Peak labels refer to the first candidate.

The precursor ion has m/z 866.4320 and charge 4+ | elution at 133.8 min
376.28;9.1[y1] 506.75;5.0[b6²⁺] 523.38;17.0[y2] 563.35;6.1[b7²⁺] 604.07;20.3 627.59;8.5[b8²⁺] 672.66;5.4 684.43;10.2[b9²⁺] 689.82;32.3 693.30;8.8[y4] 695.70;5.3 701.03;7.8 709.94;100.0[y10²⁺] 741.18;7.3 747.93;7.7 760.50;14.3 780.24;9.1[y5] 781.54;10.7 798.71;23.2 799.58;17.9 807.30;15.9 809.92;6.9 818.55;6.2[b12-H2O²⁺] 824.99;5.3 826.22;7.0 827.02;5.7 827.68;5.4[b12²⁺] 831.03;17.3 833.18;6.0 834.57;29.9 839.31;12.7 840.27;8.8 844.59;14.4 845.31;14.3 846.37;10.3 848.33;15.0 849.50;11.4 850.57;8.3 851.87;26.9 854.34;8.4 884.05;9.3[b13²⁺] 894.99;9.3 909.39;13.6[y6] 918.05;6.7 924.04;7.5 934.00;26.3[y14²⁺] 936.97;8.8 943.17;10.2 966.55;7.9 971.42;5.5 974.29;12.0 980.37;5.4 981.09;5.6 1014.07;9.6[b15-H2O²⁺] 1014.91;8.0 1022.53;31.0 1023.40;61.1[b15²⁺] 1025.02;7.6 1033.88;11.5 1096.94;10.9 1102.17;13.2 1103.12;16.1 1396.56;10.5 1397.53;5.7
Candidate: (+229.16)-AK(+229.16)PEGALQNNDGLYDPDC(+57.02)DESGLFK(+229.16) plus a sodium ion in place of a proton (+21.982 Da), site not determined [90%]
Observed mass: 3461.699 Da

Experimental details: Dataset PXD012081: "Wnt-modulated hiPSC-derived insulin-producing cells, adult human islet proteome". The analysed material came from Homo sapiens. Experimental condition: run type: fraction series; material: hiPSC-derived pancreatic endocrine cells and adult pancreatic islets (mixed in TMT pool); extract: basic pH reversed-phase peptide fraction. Peptides were produced with trypsin as the protease. Acquisition: CID on Orbitrap Fusion. Expect fragment mass errors of up to 0.5 m/z.